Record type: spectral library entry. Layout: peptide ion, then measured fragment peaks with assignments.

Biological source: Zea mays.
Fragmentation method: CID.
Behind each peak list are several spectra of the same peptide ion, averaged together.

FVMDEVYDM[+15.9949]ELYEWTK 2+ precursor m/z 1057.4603
247.138	16	b2
434.233	56	y3
494.206	13	?
504.237	23	?
563.271	63	y4
594.249	23	a5
605.278	27	?
617.319	72	?
622.246	93	b5
692.312	23	?
693.319	43	a6
703.306	15	b6-H2O
721.312	100	b6
726.335	66	y5
730.405	72	?
839.419	24	y6
856.375	10	a7
884.373	36	b7
934.381	39	y14 2+
968.463	19	y7
999.401	21	b8
1048.448	38	p-H2O 2+
1115.501	20	y8
1230.522	34	y9
1326.515	13	?
1383.535	46	?
1393.581	29	y10
1394.588	38	y10 iso1
1497.623	13	?
Confidence: 99%

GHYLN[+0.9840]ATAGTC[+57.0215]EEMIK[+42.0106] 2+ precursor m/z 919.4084
302.202	100	y2
433.239	45	y3
471.228	28	b4
586.255	23	b5
638.762	23	b12 2+
657.288	60	b6
663.239	20	?
694.273	30	b13-H2O 2+
703.278	97	b13 2+
730.786	20	?
749.263	25	?
758.334	43	b7
759.794	33	b14-H2O 2+
760.299	36	b14-H2O 2+ iso1
768.793	57	b14 2+
769.297	82	b14 2+ iso1
811.354	33	b8-H2O
814.833	54	?
816.330	33	b15-H2O 2+
820.293	16	?
822.313	25	?
825.336	55	b15 2+
829.370	58	b8
851.344	22	y6
910.890	30	p-NH3 2+
921.903	89	?
987.437	36	b10
1009.410	33	y8
1080.460	29	y9
1147.454	22	b11
1181.500	11	y10
1405.561	25	b13
1406.541	18	b13 iso1
Confidence: 99%